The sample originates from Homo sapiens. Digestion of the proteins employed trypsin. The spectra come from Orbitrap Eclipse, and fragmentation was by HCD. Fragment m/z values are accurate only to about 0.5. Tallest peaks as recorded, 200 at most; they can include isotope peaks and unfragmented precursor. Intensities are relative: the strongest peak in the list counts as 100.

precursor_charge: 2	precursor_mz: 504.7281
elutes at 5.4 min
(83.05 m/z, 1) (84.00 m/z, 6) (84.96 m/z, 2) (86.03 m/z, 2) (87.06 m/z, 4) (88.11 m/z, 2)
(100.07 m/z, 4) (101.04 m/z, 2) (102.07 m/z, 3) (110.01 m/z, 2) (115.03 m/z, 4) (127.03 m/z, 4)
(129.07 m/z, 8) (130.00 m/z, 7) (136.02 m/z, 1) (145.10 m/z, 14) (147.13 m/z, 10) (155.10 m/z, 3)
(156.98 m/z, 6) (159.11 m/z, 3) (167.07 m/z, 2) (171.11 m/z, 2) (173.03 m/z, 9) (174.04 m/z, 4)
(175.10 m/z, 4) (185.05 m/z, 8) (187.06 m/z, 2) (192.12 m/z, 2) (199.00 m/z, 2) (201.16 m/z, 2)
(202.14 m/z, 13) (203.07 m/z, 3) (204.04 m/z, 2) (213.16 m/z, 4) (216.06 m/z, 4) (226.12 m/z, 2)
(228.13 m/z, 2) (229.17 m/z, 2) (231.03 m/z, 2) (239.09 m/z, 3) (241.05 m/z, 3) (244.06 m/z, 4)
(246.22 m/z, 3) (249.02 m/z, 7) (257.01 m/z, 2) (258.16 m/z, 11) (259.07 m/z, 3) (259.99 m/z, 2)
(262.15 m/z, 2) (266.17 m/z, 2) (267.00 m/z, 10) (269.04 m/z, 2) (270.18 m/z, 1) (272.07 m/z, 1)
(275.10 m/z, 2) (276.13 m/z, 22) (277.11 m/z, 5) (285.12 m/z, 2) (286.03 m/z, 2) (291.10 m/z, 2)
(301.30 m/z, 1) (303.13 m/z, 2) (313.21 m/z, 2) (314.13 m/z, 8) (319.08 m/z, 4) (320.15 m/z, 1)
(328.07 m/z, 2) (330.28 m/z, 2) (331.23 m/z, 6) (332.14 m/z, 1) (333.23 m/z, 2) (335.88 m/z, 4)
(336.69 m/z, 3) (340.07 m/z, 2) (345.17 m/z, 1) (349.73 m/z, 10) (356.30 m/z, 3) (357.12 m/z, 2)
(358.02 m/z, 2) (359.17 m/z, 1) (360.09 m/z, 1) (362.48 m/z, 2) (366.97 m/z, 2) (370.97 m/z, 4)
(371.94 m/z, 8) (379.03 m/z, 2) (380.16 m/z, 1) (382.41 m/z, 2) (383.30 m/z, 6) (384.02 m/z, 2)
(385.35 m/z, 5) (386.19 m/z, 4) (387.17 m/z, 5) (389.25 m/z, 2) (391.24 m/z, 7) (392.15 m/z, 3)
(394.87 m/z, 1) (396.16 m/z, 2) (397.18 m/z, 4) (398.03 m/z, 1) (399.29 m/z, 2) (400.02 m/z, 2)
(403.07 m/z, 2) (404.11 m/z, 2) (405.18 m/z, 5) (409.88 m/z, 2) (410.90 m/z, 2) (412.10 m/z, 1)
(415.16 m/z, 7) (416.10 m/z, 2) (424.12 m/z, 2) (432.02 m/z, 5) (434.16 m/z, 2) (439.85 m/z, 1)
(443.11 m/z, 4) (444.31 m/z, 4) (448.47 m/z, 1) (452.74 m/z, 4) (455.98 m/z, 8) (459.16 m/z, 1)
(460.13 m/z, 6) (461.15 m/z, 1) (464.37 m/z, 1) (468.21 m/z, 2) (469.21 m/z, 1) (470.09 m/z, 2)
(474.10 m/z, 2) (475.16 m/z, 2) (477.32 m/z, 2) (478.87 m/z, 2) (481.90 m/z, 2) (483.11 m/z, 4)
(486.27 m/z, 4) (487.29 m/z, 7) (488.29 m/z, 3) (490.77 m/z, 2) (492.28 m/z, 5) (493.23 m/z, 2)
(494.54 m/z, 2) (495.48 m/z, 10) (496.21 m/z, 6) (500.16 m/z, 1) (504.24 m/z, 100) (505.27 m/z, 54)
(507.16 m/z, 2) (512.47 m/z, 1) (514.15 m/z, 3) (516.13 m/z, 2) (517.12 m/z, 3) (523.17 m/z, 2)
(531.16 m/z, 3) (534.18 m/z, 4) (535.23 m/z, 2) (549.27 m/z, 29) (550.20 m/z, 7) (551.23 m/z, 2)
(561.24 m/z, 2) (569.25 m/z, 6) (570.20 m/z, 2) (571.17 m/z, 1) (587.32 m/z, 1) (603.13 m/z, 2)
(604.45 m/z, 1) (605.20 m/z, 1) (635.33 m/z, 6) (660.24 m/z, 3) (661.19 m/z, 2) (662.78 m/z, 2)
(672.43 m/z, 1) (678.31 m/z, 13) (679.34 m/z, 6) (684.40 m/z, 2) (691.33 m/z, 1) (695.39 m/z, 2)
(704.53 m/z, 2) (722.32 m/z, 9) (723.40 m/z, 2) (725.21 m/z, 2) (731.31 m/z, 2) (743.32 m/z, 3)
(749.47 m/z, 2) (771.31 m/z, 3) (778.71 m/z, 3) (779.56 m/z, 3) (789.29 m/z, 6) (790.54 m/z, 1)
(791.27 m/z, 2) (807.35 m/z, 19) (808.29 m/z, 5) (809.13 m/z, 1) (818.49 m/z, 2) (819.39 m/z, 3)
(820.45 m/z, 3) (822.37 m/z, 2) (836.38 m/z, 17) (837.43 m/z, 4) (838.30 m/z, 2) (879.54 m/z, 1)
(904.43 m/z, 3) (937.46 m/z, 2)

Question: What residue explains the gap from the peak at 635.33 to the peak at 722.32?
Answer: Difference 86.99, in line with serine (S) (residue mass 87.03).

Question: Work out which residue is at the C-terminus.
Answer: Lysine, written K.

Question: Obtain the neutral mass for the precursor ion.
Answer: The value is 1007.442 Da, the product of (m/z − 1.00728) and 2.

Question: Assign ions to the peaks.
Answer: 129.07 y1-H2O, 145.10 a2, 147.13 y1, 155.10 b2-H2O, 173.03 b2, 258.16 y2-H2O, 276.13 y2, 387.17 y3-H2O, 405.18 y3, 495.48 precursor-H2O 2+, 534.18 y4, 535.23 y4 isotope, 635.33 y5, 722.32 y6, 723.40 y6 isotope, 836.38 y7, 837.43 y7 isotope, 937.46 y8

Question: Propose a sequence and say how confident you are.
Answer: ATNSTEEEK (prob. 99%)

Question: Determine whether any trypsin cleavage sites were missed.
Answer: Zero.

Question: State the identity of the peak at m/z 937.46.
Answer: The peak at m/z 937.46 is y8: the last 8 residues (TNSTEEEK), charge 1+.